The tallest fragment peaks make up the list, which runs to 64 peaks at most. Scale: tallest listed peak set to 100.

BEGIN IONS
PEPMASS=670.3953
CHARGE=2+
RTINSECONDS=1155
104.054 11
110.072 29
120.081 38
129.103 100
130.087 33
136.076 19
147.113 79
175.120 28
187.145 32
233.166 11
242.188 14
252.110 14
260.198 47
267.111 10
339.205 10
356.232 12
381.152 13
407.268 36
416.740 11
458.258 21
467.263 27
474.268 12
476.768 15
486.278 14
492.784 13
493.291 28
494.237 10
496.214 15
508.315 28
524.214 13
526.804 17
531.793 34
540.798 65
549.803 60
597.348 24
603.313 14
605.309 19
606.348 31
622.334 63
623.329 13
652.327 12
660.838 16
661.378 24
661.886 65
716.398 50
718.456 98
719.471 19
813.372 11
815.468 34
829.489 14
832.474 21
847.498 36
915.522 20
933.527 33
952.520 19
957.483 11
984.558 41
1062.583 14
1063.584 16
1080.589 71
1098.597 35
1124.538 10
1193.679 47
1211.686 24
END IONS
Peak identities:
y1-H2O	129.10
y6	718.46
y1	147.11
b9	1080.59
b9++	540.80
parent-NH3++	661.89
b5	622.33
y9++	549.80
y2	260.20
b10	1193.68
y8	984.56
imm. F	120.08
y7	847.50
y3	407.27
y9	1098.60
b9-H2O++	531.79
y1-NH3	130.09
b8	933.53
y10++	606.35
imm. H	110.07
b4	493.29
y4	508.32
b8++	467.26
y10	1211.69
b10++	597.35
b8-H2O++	458.26
b7	832.47
b8-H2O	915.52
b5-NH3	605.31
b9-H2O isotope	1063.58
b2	242.19
NH internal	252.11
b9-H2O	1062.58
y7-H2O	829.49
y8++	492.78
NHE internal	381.15
b3	356.23
b7++	416.74
HE internal	267.11
LNHE internal	494.24
b3-NH3	339.21
Ranking:
  KLNHEPITFLK (confident, 99%)
Modified residues: none | Molecular formula: C63H102N16O16 | Precursor error: +7.5 ppm | Intensity explained: 77% | Backbone bonds with an ion: 9 of 10 | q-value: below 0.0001 | Source protein: Glutamyl-tRNA reductase (hemA, Q72C23) | Organism: Nitratidesulfovibrio vulgaris | Order not fixed by the main ion series: P6-I7

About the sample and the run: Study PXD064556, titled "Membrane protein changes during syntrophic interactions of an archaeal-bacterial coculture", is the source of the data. The study covers Nitratidesulfovibrio vulgaris str. Hildenborough and Methanococcus maripaludis S2. Sample details: material: whole cells; medium: CCMA medium, anaerobic, 37 °C; time: stationary phase. The protease here was trypsin. The instrument in this experiment was Orbitrap Exploris 480; ions were fragmented by HCD.